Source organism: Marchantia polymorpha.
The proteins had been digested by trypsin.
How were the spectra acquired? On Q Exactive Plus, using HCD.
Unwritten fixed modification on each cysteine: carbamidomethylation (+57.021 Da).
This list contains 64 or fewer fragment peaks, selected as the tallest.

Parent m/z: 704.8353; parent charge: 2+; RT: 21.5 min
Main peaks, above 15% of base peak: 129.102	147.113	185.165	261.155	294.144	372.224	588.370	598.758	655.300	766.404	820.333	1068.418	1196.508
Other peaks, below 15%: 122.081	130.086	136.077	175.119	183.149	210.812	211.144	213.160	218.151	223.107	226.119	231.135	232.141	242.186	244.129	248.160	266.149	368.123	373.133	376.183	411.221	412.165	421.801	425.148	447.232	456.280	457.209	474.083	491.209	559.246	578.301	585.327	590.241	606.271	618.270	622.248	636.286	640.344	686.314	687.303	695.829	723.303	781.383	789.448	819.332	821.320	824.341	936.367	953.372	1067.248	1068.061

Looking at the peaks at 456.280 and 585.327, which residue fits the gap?
Gap 129.047: glutamate (E), residue mass 129.043.

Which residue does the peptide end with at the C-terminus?
K (lysine).

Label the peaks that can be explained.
{"y1-H2O": 129.102, "y1-NH3": 130.086, "y1": 147.113, "a2": 185.165, "b2": 213.160, "int(LK)": 242.186, "y2-NH3": 244.129, "y2": 261.155, "y3": 376.183, "b4": 456.280, "y4": 491.209, "b5": 585.327, "y10-NH3^2": 590.241, "y10^2": 598.758, "y5": 622.248, "y11^2": 655.300, "precursor-H2O^2": 695.829, "y6": 723.303, "y7": 824.341, "y8-NH3": 936.367, "y9": 1068.418, "y10": 1196.508}

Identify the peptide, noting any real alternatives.
* VLKDETTMDDNK 99%

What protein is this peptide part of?
Ubiquitin receptor RAD23 (AXG93_4689s1330, A0A176WN26), residues 105 to 116 (shared; other genes: 1).

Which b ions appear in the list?
b2, b4 and b5.

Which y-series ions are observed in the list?
y1, y2, y3, y4, y5, y6, y7, y9, y10 and y11.

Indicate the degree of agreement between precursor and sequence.
Calculation gives m/z 704.8349, hence an error of +0.6 ppm.